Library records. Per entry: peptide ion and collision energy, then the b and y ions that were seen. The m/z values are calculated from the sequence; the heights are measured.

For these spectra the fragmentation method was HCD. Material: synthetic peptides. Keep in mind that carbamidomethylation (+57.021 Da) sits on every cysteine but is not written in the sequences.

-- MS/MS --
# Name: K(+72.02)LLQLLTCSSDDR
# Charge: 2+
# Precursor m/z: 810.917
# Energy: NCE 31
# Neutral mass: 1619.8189
          MZ          I %   annotation
--------------------------------------
     175.119           86           y1
     290.146           38           y2
     314.207          100           b2
     405.173            3           y3
     427.292           90           b3
     521.802            1       b8(2+)
     555.350           21           b4
     579.237           20           y5
     597.775            5      y10(2+)
     608.834            4      b10(2+)
     668.434           12           b5
     781.518            4           b6
     840.315            1           y7
     882.566            3           b7
    1066.483            1           y9
    1194.542            5          y10
    1331.688            1          b11

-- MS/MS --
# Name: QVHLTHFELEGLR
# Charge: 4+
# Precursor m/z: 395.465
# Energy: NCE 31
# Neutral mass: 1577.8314
          MZ          I %   annotation
--------------------------------------
     144.605            5       y2(2+)
     175.119           50           y1
     228.134            3           b2
     237.637            1       y4(2+)
     288.203           21           y2
     294.179            2       y5(2+)
     331.503            3       b8(3+)
     334.179            6       y8(3+)
     345.224          100           y3
     358.696            3       b6(2+)
     358.701            3       y6(2+)
     365.193            6           b3
     432.230            8       b7(2+)
     432.235            8       y7(2+)
     451.242            7      y11(3+)
     474.267           31           y4
     478.277            1           b4
     496.751           14       b8(2+)
     500.764            3       y8(2+)
     551.288            3       y9(2+)
     553.293            6       b9(2+)
     579.325            1           b5
     587.351           15           y5
     716.384           10           b6
     716.394           10           y6
     863.452            8           b7
     863.462            8           y7
     992.495            6           b8
    1000.521            2           y8

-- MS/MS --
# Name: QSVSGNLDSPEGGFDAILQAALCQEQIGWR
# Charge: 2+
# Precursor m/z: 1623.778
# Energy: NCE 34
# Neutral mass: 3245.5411
          MZ          I %   annotation
--------------------------------------
     175.119           30           y1
     418.220           73           y3
     531.304           27           y4
     659.362           47           y5
     788.405           31           y6
     916.464           23           y7
    1076.494          100           y8
    1189.578           34           y9
    1260.615           61          y10
    1331.652           57          y11
    1459.711           62          y12
    1572.795           47          y13

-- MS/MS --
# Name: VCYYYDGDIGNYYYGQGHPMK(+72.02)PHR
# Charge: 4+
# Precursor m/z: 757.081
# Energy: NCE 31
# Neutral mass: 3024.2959
          MZ          I %   annotation
--------------------------------------
     175.119           29           y1
     305.177            1       y4(2+)
     312.178            3           y2
     387.198            1       y9(3+)
     409.231           34           y3
     487.753            8       y7(2+)
     516.264           11       y8(2+)
     569.268            3      y13(3+)
     580.293            4       y9(2+)
     607.283            1      y14(3+)
     608.804           32      y10(2+)
     609.347           12           y4
     626.290            5      y15(3+)
     690.336           46      y11(2+)
     702.327            1      y17(3+)
     771.867           61      y12(2+)
     837.440          100           y6
     853.399           23      y13(2+)
     905.382            1      b22(3+)
     910.420            9      y14(2+)
     921.345            4           b7
     938.931           43      y15(2+)
     974.499           11           y7
     995.473            5      y16(2+)
    1031.520           11           y8
    1081.497            2      y18(2+)
    1206.477            3          b10
    1216.600            5          y10
    1379.664            7          y11

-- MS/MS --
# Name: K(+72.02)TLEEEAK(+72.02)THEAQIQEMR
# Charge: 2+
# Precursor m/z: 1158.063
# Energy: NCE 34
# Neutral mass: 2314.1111
          MZ          I %   annotation
--------------------------------------
     175.119           48           y1
     302.171           32           b2
     306.159           24           y2
     415.255           21           b3
     435.202           16           y3
     544.298           15           b4
     563.261           33           y4
     571.275            4       y9(2+)
     656.325            4      b10(2+)
     673.340            5           b5
     676.345           22           y5
     721.856            7      y11(2+)
     757.375           10      y12(2+)
     802.383           10           b6
     804.403           21           y6
     821.896            5      y13(2+)
     873.420            8           b7
     875.440           55           y7
     886.418            7      y14(2+)
     950.939            4      y15(2+)
    1004.483           51           y8
    1005.487           18      b16(2+)
    1007.481           15      y16(2+)
    1058.005           12      y17(2+)
    1141.542           78           y9
    1242.590          100          y10
    1311.643            8          b10
    1440.685           10          b11
    1442.706           50          y11
    1511.722            6          b12
    1513.743           50          y12
    1639.781            7          b13
    1642.785           21          y13
    1752.865            4          b14
    1771.828           20          y14
    1880.924            4          b15
    1900.870            9          y15

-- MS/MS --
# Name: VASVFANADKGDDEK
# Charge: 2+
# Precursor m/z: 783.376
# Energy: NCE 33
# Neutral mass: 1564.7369
          MZ          I %   annotation
--------------------------------------
     147.113           16           y1
     171.113           39           b2
     258.145           83           b3
     276.155           33           y2
     357.213            8           b4
     391.182           12           y3
     496.220            5       y9(2+)
     531.739            7      y10(2+)
     563.231           27           y5
     605.273           28      y11(2+)
     654.807           11      y12(2+)
     691.326           42           y6
     698.323           14      y13(2+)
     733.842           11      y14(2+)
     806.353           18           y7
     877.390           27           y8
     991.433           46           y9
    1062.470           72          y10
    1209.538          100          y11
    1290.596           16          b13
    1308.607           13          y12
    1395.639           18          y13

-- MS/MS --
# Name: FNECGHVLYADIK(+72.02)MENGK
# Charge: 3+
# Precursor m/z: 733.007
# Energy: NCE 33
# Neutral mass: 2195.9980
          MZ          I %   annotation
--------------------------------------
     147.113           17           y1
     204.134           24           y2
     262.119           36           b2
     318.177           50           y3
     389.692           14       y6(2+)
     391.161           11           b3
     446.234           11       y7(2+)
     447.220           39           y4
     578.260           96           y5
     778.376          100           y6
     795.403            2      y13(2+)
     891.460           33           y7
     903.929            2      y15(2+)
    1006.487           40           y8
    1077.525           41           y9
    1240.588           33          y10
    1353.672           21          y11
    1452.740            8          y12

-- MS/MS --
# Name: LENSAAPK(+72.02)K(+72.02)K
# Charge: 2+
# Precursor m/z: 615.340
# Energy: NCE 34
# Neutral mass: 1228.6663
          MZ          I %   annotation
--------------------------------------
     147.113            7           y1
     243.134           29           b2
     347.229           22           y2
     357.177            5           b3
     358.221            2       y5(2+)
     444.209            2           b4
     515.246            1           b5
     547.345            7           y3
     586.283            2           b6
     644.398          100           y4
     715.435           40           y5
     786.472           23           y6
     873.504           19           y7
     987.547           30           y8
    1116.589            5           y9

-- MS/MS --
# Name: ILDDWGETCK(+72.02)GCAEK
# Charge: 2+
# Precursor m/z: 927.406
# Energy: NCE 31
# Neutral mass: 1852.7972
          MZ          I %   annotation
--------------------------------------
     147.113           30           y1
     227.175          100           b2
     276.155           25           y2
     342.202           39           b3
     347.193           34           y3
     457.229           64           b4
     507.223            1           y4
     564.245           32           y5
     643.309           22           b5
     700.330            8           b6
     754.313            2      b12(2+)
     756.808            5      y12(2+)
     829.373            9           b7
     930.420            6           b8
    1154.482            2           y9
    1290.567            1          b10
    1347.589            1          b11
    1512.609           32          y12
    1627.636           15          y13

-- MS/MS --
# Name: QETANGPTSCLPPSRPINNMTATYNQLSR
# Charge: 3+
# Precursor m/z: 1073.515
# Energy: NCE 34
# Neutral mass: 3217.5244
          MZ          I %   annotation
--------------------------------------
     175.119           18           y1
     258.108           14           b2
     359.156            4           b3
     503.294            3           y4
     881.448            5           y7
     889.952            3      y15(2+)
     933.468            5      y16(2+)
     952.485            6           y8
     981.994           13      y17(2+)
    1030.521          100      y18(2+)
    1053.532            8           y9
    1087.063           10      y19(2+)
    1167.078           12      y20(2+)
    1210.594           11      y21(2+)
    1261.118            9      y22(2+)
    1309.644           25      y23(2+)
    1338.155           22      y24(2+)
    1395.177           11      y25(2+)
    1412.659            3          y12
    1430.695            4      y26(2+)
    1481.219            9      y27(2+)
    1622.796            4          y14

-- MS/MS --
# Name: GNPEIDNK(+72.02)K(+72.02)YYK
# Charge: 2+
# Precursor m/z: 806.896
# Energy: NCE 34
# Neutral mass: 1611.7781
          MZ          I %   annotation
--------------------------------------
     147.113          100           y1
     269.124           19           b3
     310.176           35           y2
     473.239           33           y3
     511.251           36           b5
     608.316           40       y8(2+)
     673.356           40           y4
     721.364           23      y10(2+)
     987.515           32           y6
    1102.542           88           y7
    1215.626           69           y8
    1344.668           21           y9

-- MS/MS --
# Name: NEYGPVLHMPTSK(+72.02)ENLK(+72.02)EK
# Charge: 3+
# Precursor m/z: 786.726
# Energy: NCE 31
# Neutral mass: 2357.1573
          MZ          I %   annotation
--------------------------------------
     147.113           17           y1
     244.093          100           b2
     276.155           19           y2
     407.156           28           b3
     464.178            7           b4
     476.271           34           y3
     516.782            3       y7(2+)
     521.245            4       b9(2+)
     560.298            3       y8(2+)
     589.356           18           y4
     610.822            2       y9(2+)
     620.295            1      b11(2+)
     659.348           18      y10(2+)
     660.299            5           b6
     703.398           14           y5
     724.869            5      y11(2+)
     793.398           18      y12(2+)
     832.441           19           y6
     849.940           16      y13(2+)
     899.474            2      y14(2+)
     910.442            6           b8
     948.001           24      y15(2+)
     976.512           29      y16(2+)
    1032.557            2           y7
    1058.043           34      y17(2+)
    1119.589            3           y8
    1138.535            1          b10
    1220.637            4           y9
    1317.690           57          y10
    1326.615            1          b12
    1448.730           19          y11
    1526.731            2          b13
    1585.789            9          y12
    1698.873            2          y13
    1797.942            1          y14